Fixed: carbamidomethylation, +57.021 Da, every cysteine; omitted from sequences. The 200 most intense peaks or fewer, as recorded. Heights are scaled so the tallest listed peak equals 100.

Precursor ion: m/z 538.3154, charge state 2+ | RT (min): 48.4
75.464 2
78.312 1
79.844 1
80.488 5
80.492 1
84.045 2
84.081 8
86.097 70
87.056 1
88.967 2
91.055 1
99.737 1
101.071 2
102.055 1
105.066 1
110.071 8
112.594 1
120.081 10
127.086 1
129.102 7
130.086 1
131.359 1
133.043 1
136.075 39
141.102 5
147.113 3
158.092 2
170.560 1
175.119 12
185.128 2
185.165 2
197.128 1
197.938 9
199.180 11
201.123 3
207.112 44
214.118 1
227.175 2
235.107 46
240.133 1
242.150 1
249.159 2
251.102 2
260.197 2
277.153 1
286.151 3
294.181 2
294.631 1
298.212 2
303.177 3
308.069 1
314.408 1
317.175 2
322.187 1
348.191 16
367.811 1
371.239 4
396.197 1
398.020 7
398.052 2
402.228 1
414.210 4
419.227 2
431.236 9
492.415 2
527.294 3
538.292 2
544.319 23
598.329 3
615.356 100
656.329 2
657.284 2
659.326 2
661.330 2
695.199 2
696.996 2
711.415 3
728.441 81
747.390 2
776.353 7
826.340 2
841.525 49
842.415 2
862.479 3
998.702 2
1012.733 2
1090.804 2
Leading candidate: AYLIALQQR
Assignment confidence: very strong, 99%
Mass error: -2.2 ppm
Share of listed intensity explained: 78%
Cleavages seen: 7 of 8
Neutral mass: 1074.616 Da
Stretches of unproven order: A1-Y2
Peak assignments:
84.045  imm. Q-NH3
86.097  imm. L/I
101.071  imm. Q
136.075  imm. Y
158.092  y1-NH3
175.119  y1
185.128  internal IA
199.180  internal LI-CO
207.112  a2
227.175  internal LI
235.107  b2
242.150  internal LQ
249.159  internal YL-CO
277.153  internal YL
286.151  y2-NH3
298.212  internal LIA
303.177  y2
348.191  b3
414.210  y3-NH3
431.236  y3
527.294  y4-NH3
544.319  y4
598.329  y5-NH3
615.356  y5
711.415  y6-NH3
728.441  y6
841.525  y7

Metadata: Sample from Schistosoma mansoni. The sample: material: esophageal fragment of adult worm; time: adult, 45 days after mouse infection. Digestion was done with trypsin. Instrument: Q Exactive HF.